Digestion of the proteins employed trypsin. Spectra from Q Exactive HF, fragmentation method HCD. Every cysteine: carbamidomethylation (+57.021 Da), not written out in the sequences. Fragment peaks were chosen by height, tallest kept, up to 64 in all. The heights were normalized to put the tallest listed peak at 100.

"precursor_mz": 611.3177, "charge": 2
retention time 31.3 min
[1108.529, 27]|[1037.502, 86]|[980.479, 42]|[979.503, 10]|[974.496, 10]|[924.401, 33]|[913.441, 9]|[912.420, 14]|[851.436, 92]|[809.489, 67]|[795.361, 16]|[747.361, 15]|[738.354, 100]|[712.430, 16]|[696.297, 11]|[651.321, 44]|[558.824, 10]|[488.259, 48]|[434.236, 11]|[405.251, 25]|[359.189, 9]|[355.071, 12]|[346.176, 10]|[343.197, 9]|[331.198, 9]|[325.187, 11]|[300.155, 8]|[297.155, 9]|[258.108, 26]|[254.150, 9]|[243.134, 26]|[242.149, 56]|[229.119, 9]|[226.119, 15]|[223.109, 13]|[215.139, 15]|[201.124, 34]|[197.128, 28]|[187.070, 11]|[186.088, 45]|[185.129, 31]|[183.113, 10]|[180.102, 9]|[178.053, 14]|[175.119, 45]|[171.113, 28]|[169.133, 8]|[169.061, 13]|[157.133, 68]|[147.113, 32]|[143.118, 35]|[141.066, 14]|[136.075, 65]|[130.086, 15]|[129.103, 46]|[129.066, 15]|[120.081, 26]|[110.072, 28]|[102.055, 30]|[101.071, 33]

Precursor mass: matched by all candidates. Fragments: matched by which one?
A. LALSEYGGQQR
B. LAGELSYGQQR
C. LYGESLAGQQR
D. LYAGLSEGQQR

(B)

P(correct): 0.99
Matched peaks: y6 = 738.354; y7 = 851.436; y9 = 1037.502; a2 = 157.133; Imm-Y = 136.075; b3 = 242.149; y4 = 488.259; GQ internal = 186.088; y1 = 175.119; y5 = 651.321; y8 = 980.479; LS internal = 201.124; Imm-Q = 101.071; b2 = 185.129; Imm-E = 102.055; y10 = 1108.529; EL internal = 243.134; AGE internal = 258.108; EL-CO internal = 215.139; AG internal = 129.066; GE-H2O internal = 169.061; GE internal = 187.070; LS-H2O internal = 183.113; GEL internal = 300.155